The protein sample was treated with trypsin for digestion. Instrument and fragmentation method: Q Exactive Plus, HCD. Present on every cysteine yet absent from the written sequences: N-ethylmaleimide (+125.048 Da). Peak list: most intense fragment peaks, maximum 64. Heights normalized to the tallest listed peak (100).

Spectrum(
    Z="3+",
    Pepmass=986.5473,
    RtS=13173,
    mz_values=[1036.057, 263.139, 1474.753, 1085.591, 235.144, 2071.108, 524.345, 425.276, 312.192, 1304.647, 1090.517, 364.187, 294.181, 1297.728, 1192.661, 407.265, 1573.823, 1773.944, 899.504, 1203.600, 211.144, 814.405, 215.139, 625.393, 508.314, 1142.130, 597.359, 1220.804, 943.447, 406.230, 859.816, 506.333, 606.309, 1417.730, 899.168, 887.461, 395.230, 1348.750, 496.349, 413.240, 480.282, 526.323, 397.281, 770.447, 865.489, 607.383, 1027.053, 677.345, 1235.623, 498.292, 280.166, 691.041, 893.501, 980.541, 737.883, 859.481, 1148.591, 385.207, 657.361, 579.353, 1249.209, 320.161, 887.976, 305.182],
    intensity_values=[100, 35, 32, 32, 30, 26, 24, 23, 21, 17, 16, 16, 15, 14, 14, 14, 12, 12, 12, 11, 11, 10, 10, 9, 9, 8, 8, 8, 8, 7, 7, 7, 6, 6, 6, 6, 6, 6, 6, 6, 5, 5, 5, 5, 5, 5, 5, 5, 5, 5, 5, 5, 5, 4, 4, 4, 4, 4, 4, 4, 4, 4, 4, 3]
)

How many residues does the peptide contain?
28 residues long.

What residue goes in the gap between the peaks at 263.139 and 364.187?
The separation is 101.048, consistent with threonine (T) at residue mass 101.048.

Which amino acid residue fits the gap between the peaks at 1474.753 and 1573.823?
The gap comes to 99.070. The residue that fits is valine (V), residue mass 99.068.

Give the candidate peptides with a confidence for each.
YVTPLTIVPTVSLVGLTLFEHAAETASK - confident, 99%

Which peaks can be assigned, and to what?
305.18 y3, 406.23 y4, 606.31 y6, 677.35 y7, 814.41 y8, 943.45 y9, 1090.52 y10, 1203.60 y11, 1304.65 y12, 1417.73 y13, 1474.75 y14, 737.88 y14²⁺, 1573.82 y15, 1773.94 y17, 2071.11 y20, 1036.06 y20²⁺, 1085.59 y21²⁺, 1142.13 y22²⁺, 1192.66 y23²⁺, 1249.21 y24²⁺, 1297.73 y25²⁺, 865.49 y25³⁺, 899.17 y26³⁺, 263.14 b2, 364.19 b3, 1027.05 y20-H2O²⁺, 657.36 b6-H2O, 770.45 b7-H2O, 235.14 a2, 980.54 precursor-H2O³⁺, 211.14 internal PL, 215.14 internal LT, 294.18 internal TPL-H2O, 312.19 internal TPL, 385.21 internal PTVS, 413.24 internal TPLT, 425.28 internal PLTI, 498.29 internal PTVSL, 524.35 internal PLTIV, 597.36 internal PTVSLV, 899.50 y26³⁺ isotope